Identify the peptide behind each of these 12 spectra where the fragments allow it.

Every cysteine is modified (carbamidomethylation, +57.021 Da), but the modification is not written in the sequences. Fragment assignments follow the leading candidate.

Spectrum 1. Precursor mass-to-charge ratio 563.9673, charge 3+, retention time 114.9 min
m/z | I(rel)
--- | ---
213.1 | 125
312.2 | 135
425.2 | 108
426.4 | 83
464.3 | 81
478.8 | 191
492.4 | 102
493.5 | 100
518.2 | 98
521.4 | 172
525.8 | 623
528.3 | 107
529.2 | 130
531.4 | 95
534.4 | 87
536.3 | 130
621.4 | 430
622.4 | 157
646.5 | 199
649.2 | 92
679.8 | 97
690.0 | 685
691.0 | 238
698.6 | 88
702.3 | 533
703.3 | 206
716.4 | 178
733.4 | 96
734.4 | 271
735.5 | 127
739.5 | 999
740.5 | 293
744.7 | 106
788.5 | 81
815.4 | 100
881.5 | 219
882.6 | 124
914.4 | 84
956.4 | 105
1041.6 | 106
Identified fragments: 213.1: b2 | 312.2: b3 | 478.8: b8^2+ | 492.4: y4 | 518.2: b5-18 | 521.4: y8^2+ | 525.8: y13^3+ | 536.3: b5 | 621.4: y5 | 622.4: y5 M+1 | 646.5: y10^2+ | 649.2: b6 | 690.0: y11^2+ | 734.4: y6 | 735.5: y6 M+1 | 739.5: y12^2+ | 881.5: y7 | 882.6: y7 M+1 | 956.4: b8 | 1041.6: y8
Proposed sequence: DPVSHICFIEEIVK(+4.03) [very strong, 99%]

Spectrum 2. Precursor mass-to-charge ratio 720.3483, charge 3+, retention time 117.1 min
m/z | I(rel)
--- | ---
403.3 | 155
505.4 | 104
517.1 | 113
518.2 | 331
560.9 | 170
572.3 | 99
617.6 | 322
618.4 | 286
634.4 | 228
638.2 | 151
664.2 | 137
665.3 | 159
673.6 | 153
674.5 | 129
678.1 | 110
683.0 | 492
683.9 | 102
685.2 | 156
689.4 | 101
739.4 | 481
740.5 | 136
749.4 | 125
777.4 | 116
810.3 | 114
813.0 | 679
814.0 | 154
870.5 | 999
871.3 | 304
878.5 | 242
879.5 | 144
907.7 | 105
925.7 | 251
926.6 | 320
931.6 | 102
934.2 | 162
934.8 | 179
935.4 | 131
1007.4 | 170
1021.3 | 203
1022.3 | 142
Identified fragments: 505.4: y4 | 517.1: b4-18 | 518.2: b4-17 | 560.9: y9^2+ | 634.4: y5 | 664.2: b5-18 | 683.0: y11^2+ | 739.4: y12^2+ | 749.4: y6 | 777.4: b6-18 | 813.0: y13^2+ | 870.5: y14^2+ | 878.5: y7 | 879.5: y7 M+1 | 934.8: y15^2+
Proposed sequence: QYQDFLEDLEEDEAIR(+10.01)K(+8.01) [very strong, 99%]

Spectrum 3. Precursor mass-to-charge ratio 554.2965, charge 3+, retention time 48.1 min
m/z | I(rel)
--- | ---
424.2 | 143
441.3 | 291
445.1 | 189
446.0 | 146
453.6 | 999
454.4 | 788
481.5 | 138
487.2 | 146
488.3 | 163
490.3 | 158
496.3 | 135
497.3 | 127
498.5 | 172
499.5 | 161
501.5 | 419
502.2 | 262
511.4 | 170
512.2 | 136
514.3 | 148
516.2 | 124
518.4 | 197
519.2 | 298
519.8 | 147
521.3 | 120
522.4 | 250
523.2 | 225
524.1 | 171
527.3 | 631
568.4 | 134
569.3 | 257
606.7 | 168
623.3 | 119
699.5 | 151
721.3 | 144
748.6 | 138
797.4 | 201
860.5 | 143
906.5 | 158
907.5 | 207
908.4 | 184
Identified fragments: 441.3: y3 | 454.4: y7-18^2+ | 490.3: b9^2+ | 519.8: y8^2+ | 569.3: y4 | 623.3: b6 | 797.4: y6
Proposed sequence: ASK(+8.01)EQALQDLQQQR(+10.01) [moderate, 65%] or something unlisted [very weak, 35%]

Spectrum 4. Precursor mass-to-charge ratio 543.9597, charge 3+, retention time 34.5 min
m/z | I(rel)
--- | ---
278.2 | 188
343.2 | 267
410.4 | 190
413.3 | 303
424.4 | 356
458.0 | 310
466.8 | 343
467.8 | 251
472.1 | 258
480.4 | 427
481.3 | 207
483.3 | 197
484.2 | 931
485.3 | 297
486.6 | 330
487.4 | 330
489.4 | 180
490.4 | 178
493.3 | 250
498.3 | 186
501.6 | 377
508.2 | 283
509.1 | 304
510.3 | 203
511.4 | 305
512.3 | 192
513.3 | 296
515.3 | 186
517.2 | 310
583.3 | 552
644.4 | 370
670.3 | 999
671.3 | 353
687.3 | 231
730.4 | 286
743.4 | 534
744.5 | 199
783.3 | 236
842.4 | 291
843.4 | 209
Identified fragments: 413.3: y3 | 424.4: b8^2+ | 472.1: y8^2+ or b9-18^2+ | 484.2: y4 | 485.3: y4 M+1 | 515.3: b10-18^2+ or y14^3+ | 583.3: y5 | 670.3: y6 | 671.3: y6 M+1 | 687.3: b7 | 743.4: y13^2+ | 783.3: y7
Proposed sequence: SGK(+8.01)HIGVCISVANNR(+10.01) [very strong, 99%]

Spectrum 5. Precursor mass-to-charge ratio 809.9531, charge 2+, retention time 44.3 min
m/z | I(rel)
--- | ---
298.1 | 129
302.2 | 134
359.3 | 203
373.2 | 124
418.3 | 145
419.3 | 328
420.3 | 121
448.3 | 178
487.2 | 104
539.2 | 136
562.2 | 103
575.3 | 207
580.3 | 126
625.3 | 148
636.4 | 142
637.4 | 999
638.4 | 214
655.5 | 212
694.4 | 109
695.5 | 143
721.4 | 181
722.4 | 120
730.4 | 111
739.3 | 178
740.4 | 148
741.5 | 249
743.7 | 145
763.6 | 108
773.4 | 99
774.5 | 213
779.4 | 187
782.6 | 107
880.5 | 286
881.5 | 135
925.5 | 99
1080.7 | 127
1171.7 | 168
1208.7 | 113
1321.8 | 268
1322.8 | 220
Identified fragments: 298.1: b2 | 448.3: y4 | 539.2: b4 | 580.3: y5 | 694.4: y6 | 721.4: b6-18 | 739.3: b6 | 741.5: y12^2+ | 880.5: y7 | 881.5: y7 M+1 | 925.5: b7 | 1080.7: y9 | 1171.7: b9 | 1208.7: y10 | 1321.8: y11 | 1322.8: y11 M+1
Proposed sequence: HCLQTVWNK(+4.03)PTVK(+4.03) [very strong, 99%]

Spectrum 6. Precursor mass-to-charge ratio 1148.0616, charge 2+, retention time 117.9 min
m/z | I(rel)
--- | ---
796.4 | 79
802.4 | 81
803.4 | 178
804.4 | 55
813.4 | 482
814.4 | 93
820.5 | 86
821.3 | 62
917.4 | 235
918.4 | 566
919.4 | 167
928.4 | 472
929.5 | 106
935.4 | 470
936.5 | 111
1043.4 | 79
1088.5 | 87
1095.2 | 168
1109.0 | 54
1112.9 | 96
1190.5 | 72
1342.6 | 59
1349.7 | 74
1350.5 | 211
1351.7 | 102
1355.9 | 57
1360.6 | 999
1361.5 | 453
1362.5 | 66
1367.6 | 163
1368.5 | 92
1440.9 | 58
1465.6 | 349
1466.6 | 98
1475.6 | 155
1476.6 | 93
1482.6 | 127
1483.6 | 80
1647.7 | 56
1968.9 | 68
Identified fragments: 796.4: y6-17 | 802.4: b7-18 | 803.4: b7-17 | 804.4: b7-17 M+1 | 813.4: y6 | 814.4: y6 M+1 | 820.5: b7 | 917.4: b8-18 | 918.4: b8-17 | 919.4: b8-17 M+1 | 928.4: y7 | 929.5: y7 M+1 | 935.4: b8 | 936.5: b8 M+1 | 1043.4: y8 | 1088.5: b10-17 | 1190.5: y9 | 1342.6: y11-18 | 1349.7: b12-18 | 1350.5: b12-17 | 1351.7: b12-17 M+1 | 1360.6: y11 | 1361.5: y11 M+1 | 1367.6: b12 | 1368.5: b12 M+1 | 1465.6: b13-17 | 1466.6: b13-17 M+1 | 1475.6: y12 | 1476.6: y12 M+1 | 1482.6: b13 | 1483.6: b13 M+1 | 1647.7: y14 | 1968.9: b17-17
Proposed sequence: QLPFR(+6.02)GDDGIFDDNFIEER(+6.02) [strong, 90%]

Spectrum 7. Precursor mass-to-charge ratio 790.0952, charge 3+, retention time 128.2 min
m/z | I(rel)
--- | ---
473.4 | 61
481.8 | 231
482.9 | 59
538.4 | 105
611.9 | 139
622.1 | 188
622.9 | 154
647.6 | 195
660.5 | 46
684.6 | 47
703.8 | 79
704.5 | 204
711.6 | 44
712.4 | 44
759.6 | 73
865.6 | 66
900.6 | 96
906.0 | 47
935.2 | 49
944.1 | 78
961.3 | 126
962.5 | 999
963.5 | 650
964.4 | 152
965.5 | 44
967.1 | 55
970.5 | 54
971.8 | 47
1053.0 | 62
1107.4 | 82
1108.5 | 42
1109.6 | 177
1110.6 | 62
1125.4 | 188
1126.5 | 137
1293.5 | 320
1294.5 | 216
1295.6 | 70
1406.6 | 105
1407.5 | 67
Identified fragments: 481.8: y9^2+ or b9^2+ | 538.4: y10^2+ | 611.9: b11^2+ | 622.1: y12^2+ | 647.6: b12^2+ | 962.5: y9 | 963.5: y9 M+1 | 967.1: b18^2+ | 1053.0: b20^2+ | 1107.4: b10-18 | 1108.5: b10-18 M+1 | 1109.6: b21^2+ | 1125.4: b10 | 1126.5: b10 M+1 | 1293.5: b12 | 1294.5: b12 M+1 | 1406.6: b13 | 1407.5: b13 M+1
Proposed sequence: LLSSAFDEVYPALPSDVQTAIK(+4.03) [weak, 60%] or something unlisted [weak, 40%]

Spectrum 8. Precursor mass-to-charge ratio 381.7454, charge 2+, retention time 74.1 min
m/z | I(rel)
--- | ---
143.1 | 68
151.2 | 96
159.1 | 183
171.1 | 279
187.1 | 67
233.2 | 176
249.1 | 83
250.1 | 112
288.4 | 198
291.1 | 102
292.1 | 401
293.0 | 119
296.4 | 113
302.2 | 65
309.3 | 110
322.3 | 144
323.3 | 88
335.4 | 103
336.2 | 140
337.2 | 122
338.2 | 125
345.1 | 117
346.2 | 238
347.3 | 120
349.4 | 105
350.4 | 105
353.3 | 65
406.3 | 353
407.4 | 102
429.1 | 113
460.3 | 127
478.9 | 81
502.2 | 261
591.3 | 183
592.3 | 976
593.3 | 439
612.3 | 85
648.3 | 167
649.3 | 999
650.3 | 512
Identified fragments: 143.1: a2 | 151.2: y1 | 159.1: imm W | 171.1: b2 | 250.1: y2 | 349.4: y3 | 406.3: y4 | 407.4: y4 M+1 | 592.3: y5 | 593.3: y5 M+1 | 612.3: b6 | 649.3: y6 | 650.3: y6 M+1
Proposed sequence: LGWGVVK(+4.03) [very strong, 99%]

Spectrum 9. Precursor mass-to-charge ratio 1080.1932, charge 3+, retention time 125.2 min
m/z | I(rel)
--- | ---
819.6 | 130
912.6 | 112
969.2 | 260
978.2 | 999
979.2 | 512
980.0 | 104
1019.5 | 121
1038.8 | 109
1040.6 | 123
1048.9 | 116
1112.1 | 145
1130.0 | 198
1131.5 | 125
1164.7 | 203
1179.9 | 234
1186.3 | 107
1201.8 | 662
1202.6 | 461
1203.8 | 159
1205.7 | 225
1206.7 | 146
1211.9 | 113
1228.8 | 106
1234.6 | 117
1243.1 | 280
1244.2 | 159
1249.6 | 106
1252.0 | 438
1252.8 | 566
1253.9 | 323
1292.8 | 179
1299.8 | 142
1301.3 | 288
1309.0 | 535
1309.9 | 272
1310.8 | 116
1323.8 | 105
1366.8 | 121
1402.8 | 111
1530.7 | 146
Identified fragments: 819.6: y7 | 978.2: y18^2+ | 1130.0: y21^2+ | 1201.8: y23^2+ | 1205.7: y11 | 1206.7: y11 M+1 | 1252.0: y24^2+ | 1292.8: y12 | 1309.0: y25^2+ | 1530.7: y14
Proposed sequence: SSFDWLTGSSTDPLVDHTSPSSDSLLFAHK(+4.03) [strong, 90%]

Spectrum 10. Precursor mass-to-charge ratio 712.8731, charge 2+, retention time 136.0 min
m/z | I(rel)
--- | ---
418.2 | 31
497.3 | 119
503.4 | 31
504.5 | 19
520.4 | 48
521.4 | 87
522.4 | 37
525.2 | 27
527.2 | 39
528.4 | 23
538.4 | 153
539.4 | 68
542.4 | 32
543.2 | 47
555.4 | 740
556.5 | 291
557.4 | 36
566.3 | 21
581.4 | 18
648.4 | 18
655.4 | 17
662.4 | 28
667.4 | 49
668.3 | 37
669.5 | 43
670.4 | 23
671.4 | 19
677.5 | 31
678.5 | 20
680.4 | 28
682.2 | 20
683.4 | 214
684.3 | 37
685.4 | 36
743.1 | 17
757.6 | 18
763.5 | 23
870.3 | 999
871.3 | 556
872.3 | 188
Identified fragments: no ion series assigned
Proposed sequence: no reliable match

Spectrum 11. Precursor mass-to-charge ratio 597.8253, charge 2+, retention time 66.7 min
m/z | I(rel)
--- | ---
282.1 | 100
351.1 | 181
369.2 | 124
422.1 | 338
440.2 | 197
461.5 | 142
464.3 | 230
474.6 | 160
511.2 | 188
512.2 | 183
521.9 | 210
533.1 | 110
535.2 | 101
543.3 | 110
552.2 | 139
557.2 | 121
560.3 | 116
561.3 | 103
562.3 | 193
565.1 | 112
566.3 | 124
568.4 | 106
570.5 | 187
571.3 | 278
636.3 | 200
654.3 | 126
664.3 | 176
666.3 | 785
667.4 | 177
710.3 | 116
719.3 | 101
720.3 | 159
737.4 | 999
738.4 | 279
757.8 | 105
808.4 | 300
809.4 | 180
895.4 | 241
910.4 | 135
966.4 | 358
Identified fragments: 282.1: b3-18 | 369.2: y7^2+ or b4-18 | 440.2: b5-18 | 464.3: y4 | 511.2: b6-18 | 562.3: y5-17 | 666.3: y6 | 667.4: y6 M+1 | 719.3: y7-18 | 720.3: y7-17 | 737.4: y7 | 738.4: y7 M+1 | 808.4: y8 | 809.4: y8 M+1 | 895.4: y9 | 966.4: y10
Proposed sequence: EVASAASDGLLR(+6.02) [very strong, 99%]

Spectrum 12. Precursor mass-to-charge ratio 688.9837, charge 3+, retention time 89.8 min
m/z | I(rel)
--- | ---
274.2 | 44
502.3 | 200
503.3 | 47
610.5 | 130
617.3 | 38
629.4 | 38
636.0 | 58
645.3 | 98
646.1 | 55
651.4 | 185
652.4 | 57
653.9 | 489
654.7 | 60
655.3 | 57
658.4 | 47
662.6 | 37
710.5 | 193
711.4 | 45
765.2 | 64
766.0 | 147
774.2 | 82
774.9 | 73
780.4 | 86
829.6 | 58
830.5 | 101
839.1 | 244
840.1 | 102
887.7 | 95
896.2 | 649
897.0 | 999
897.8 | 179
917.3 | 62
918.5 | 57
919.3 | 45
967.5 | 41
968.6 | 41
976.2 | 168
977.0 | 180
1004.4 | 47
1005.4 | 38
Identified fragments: 274.2: b2 | 502.3: y4 | 503.3: y4 M+1 | 610.5: y10^2+ | 617.3: y5 | 651.4: y16^3+ | 653.9: y11^2+ | 710.5: y12^2+ | 774.2: y13^2+ or b13-17^2+ | 780.4: y6 | 839.1: y14^2+ | 887.7: y15-18^2+ | 896.2: y15^2+ | 917.3: y7 | 967.5: y16-18^2+ | 1004.4: y8 | 1005.4: y8 M+1
Proposed sequence: LCDEQLSSQSHYDFGLR(+10.01) [very strong, 99%]

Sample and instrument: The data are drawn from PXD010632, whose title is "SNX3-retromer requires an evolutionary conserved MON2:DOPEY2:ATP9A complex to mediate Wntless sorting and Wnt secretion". Source organism: Homo sapiens. Sample details: strain: RPE-1; material: cell lysate; extract: GFP nanotrap immunoprecipitation; silac channels: GFP (light), GFP-SNX3 (medium), GFP-SNX12 (heavy). Protein cleavage by trypsin. The mass spectrometer used was LTQ Orbitrap Velos, with CID as the fragmentation method. MS2 resolution: low (0.5 m/z tolerance).